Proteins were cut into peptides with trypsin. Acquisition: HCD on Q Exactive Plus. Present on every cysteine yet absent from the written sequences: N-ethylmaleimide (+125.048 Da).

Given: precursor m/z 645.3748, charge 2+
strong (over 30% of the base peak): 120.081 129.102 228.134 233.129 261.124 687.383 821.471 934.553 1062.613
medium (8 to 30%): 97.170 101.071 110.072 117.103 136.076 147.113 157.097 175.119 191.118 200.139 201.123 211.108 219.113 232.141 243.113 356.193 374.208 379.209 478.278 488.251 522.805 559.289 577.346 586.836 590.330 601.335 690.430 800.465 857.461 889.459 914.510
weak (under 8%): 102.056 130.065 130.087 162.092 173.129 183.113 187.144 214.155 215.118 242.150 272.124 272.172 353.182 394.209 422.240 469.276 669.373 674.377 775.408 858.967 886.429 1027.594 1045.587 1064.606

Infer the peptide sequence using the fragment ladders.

Taking the precursor at m/z 645.3748 with its charge of 2+, we get a neutral mass of 1288.735 Da.

y series, read from the C-terminus, starting from water plus a proton (19.018):
y1 175.119: +156.101 = R
y2 232.141: +57.022 = G
y3 379.209: +147.068 = F
y4 478.278: +99.069 = V
y5 577.346: +99.068 = V
y6 690.430: +113.084 = L/I
y7 821.471: +131.041 = M
y8 934.553: +113.082 = L/I
y9 1062.613: +128.060 = Q
Last y ion to MH+: 227.13 = a gap that may be A + R, or L/I + N, or Q + V (this step gives no order)

The b ions, taken from the N-terminus, build up from a proton (1.007):
b2 228.134: +227.127 = a gap that may be A + R, or L/I + N, or Q + V (this step gives no order)
b3 356.193: +128.059 = Q
b4 469.276: +113.083 = L/I

Sequence with mass gaps: [227.127 Da]QLMLVVFGR. L = Leu or Ile.

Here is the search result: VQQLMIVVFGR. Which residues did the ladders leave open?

VQ accounts for the 227.127 gap (calc. 227.127).
Whole peptide: calculated 1288.733 Da, measured 1288.735.

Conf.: 99%
Fragment assignments: 101.071 [Imm-Q] | 120.081 [Imm-F] | 175.119 [y1] | 200.139 [a2] | 211.108 [b2-NH3] | 228.134 [b2] | 232.141 [y2] | 356.193 [b3] | 379.209 [y3] | 469.276 [b4] | 478.278 [y4] | 577.346 [y5] | 690.430 [y6] | 821.471 [y7] | 934.553 [y8] | 1045.587 [y9-NH3] | 1062.613 [y9]